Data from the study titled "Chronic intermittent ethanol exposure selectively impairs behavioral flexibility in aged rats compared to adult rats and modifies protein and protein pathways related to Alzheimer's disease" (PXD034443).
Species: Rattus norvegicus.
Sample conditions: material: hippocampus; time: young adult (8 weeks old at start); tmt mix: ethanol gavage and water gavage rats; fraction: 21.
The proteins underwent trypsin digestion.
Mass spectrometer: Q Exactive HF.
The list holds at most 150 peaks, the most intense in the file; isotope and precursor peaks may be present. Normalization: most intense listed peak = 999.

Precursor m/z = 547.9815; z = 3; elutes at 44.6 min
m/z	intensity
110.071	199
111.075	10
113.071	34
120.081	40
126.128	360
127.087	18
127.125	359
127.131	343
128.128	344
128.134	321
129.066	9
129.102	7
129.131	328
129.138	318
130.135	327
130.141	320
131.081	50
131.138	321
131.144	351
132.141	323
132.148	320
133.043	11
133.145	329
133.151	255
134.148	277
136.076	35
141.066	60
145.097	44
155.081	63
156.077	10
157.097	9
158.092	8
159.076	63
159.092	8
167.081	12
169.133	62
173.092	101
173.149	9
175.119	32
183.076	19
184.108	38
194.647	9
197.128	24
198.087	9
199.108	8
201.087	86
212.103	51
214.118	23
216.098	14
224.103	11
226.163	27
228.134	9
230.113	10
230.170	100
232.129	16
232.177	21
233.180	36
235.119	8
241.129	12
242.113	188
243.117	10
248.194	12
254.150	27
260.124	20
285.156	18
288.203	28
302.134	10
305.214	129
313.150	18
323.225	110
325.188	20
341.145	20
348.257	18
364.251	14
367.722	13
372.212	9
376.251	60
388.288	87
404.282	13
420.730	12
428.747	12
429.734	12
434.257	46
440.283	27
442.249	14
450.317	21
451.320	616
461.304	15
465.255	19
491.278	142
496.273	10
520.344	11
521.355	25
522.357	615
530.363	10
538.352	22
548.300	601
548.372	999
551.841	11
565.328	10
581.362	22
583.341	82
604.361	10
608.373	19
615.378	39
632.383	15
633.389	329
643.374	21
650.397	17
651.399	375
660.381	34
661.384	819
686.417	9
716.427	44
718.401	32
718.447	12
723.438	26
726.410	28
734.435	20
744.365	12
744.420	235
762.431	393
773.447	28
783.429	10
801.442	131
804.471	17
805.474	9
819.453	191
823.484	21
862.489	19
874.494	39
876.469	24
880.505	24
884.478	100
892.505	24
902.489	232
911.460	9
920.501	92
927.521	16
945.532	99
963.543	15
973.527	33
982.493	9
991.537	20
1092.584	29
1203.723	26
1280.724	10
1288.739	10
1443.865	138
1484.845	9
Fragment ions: 126.128 [reporter]; 127.125 [reporter]; 127.131 [reporter]; 128.128 [reporter]; 128.134 [reporter]; 129.131 [reporter]; 129.138 [reporter]; 130.135 [reporter]; 130.141 [reporter]; 131.081 [int. TG-CO]; 131.138 [reporter]; 131.144 [reporter]; 132.141 [reporter]; 132.148 [reporter]; 133.145 [reporter]; 133.151 [reporter]; 134.148 [reporter]; 141.066 [int. TG-H2O]; 145.097 [int. TA-CO]; 155.081 [int. TA-H2O]; 159.076 [int. TG]; 173.092 [int. TA]; 183.076 [int. AE-H2O]; 201.087 [int. AE]; 212.103 [int. GTA-H2O]; 226.163 [y1++]; 230.113 [int. GTA]; 242.113 [int. TGT-H2O]; 243.117 [int. TGT-H2O M+1]; 260.124 [int. TGT]; 302.134 [int. TAE]; 305.214 [tag ion]; 348.257 [a1+]; 376.251 [b1+]; 451.320 [y1+]; 491.278 [b2+]; 522.357 [y2+]; 633.389 [y3-H2O+]; 643.374 [b4-H2O+]; 651.399 [y3+]; 661.384 [b4+]; 734.435 [a5+]; 744.420 [b5-H2O+]; 762.431 [b5+]; 801.442 [b6-H2O+]; 819.453 [b6+]; 823.484 [y5+]; 862.489 [y6-H2O+]; 880.505 [y6+]; 892.505 [a7+]; 902.489 [b7-H2O+]; 920.501 [b7+]; 963.543 [y7-H2O+]; 973.527 [b8-H2O+]; 991.537 [b8+]
Best candidate: (tmtpro)-ADGLTGTAEAK(tmtpro)
How sure: confident, 99%
Modified residues: a TMTpro tag on the N-terminus and a TMTpro tag on K11
Formula: C58[13C]14H122N14[15N]4O24
Monoisotopic mass: 1640.9230 Da
Share of listed intensity explained: 72%
Backbone bonds with an ion: 9 of 10
Source protein: ArfGAP with GTPase domain, ankyrin repeat and PH domain 1 (Agap1, A0ABK0LSI4)
Residues: 792-802
Protein's organism: Rattus norvegicus
Residues whose order the peaks leave open: G3-L4